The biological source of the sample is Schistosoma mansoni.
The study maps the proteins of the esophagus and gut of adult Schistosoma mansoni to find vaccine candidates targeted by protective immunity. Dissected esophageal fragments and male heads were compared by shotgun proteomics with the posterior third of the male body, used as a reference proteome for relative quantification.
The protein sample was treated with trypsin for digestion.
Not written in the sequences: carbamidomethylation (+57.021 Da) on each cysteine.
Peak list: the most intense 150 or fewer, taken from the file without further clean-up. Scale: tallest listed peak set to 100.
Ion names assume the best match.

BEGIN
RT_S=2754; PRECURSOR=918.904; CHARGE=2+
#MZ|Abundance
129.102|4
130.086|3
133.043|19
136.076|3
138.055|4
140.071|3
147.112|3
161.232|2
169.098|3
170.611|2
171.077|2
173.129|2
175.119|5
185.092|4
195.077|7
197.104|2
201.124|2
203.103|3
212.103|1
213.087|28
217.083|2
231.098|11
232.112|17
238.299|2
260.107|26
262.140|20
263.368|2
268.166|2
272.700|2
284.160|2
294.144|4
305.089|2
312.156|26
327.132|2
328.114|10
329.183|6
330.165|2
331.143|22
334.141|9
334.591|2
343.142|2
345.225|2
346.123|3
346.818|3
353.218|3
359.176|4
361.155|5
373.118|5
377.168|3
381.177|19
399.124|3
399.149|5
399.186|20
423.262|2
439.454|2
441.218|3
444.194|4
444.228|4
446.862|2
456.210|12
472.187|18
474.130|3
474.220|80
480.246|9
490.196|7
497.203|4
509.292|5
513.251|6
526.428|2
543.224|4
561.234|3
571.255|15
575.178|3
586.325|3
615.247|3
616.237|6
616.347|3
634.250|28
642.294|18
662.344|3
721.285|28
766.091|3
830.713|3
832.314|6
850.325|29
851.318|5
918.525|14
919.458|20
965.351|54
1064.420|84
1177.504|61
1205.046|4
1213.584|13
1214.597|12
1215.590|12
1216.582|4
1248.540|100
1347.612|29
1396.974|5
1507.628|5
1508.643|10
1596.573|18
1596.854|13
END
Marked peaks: 147.112 y1 +K; 262.140 y2 +D; 377.168 y3 +D; 474.220 y4 +P; 634.250 y5 +C; 721.285 y6 +S; 850.325 y7 +E; 965.351 y8 +D; 1064.420 y9 +V; 1177.504 y10 +I; 1248.540 y11 +A; 1347.612 y12 +V; 1507.628 y13 +C; 231.098 b2 +ET; 330.165 b3 +V; 490.196 b4 +C; 129.102 y1-H2O; 130.086 y1-NH3; 456.210 y4-H2O; 616.237 y5-H2O; 832.314 y7-H2O; 213.087 b2-H2O; 312.156 b3-H2O; 472.187 b4-H2O; 571.255 b5-H2O; 642.294 b6-H2O; 203.103 a2; 173.129 TV-CO internal; 201.124 TV internal; 217.083 ES internal; 232.112 VC-CO internal; 260.107 VC internal; 328.114 PDD internal; 331.143 CVA internal; 343.142 TVC-H2O internal; 359.176 VCV internal; 361.155 TVC internal; 373.118 CPD internal; 444.228 CVAI internal; 133.043 immonium C(cam)
Assignment: ETVCVAIVDESCPDDK
Estimated confidence: 99%
Competing matches: none found
Modifications: only the fixed ones; Molecular formula: C74H121N19O31S2; Cleavages seen: 14 of 15; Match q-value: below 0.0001; Taxon: Schistosoma mansoni; Order not shown by the fragments: E1-T2